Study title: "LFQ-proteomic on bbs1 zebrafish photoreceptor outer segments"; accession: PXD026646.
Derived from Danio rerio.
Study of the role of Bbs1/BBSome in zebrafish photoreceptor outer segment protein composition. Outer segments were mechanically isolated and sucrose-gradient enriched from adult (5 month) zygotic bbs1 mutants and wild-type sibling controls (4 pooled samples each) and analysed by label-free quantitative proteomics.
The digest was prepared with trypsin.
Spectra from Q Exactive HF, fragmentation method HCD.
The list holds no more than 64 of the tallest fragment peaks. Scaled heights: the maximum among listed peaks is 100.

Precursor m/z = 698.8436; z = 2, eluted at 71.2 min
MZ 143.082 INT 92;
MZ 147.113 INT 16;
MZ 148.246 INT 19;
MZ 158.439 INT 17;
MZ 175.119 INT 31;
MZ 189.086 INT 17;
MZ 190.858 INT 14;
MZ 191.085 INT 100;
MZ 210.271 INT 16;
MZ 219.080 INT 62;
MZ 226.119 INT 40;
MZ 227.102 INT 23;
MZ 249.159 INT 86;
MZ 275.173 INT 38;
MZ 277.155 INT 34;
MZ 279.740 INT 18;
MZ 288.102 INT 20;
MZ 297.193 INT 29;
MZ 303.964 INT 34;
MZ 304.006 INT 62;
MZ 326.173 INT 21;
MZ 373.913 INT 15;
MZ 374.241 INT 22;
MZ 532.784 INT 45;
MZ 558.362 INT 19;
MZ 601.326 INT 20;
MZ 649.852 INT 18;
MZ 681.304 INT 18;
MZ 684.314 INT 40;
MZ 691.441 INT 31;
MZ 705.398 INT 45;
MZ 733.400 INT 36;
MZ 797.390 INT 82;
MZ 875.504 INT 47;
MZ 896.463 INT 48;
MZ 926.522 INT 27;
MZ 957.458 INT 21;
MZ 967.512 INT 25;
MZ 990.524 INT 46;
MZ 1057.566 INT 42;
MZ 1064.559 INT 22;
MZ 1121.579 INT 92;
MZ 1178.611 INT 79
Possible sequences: {"SMSTDGLM(+15.99)ALVGAK": "very high, 99%"}
Modifications: oxidation on M8
Precursor error: -0.8 ppm
Backbone bonds with an ion: 8 of 13
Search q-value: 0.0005
Taxon: Danio rerio
Precursor neutral mass: 1395.673 Da
Residues the ladder does not order: S1-M2, S3-T4, G6-L7, A9-L10, G12-A13
Matched peaks:
ion	m/z
y_1	147.11
a_2	191.09
b_2	219.08
y_3	275.17
b_3-H2O	288.10
y_4	374.24
y_6	558.36
y_7	705.40
y_9	875.50
y_10	990.52
y_12	1178.61
Likely co-fragmented peptide: YLGPAVLM(+15.99)QAYR/2 at m/z 699.37, with y_1 175.12, b_2 277.16, y_5 684.31, y_7 896.46, y_9 1064.56, y_10 1121.58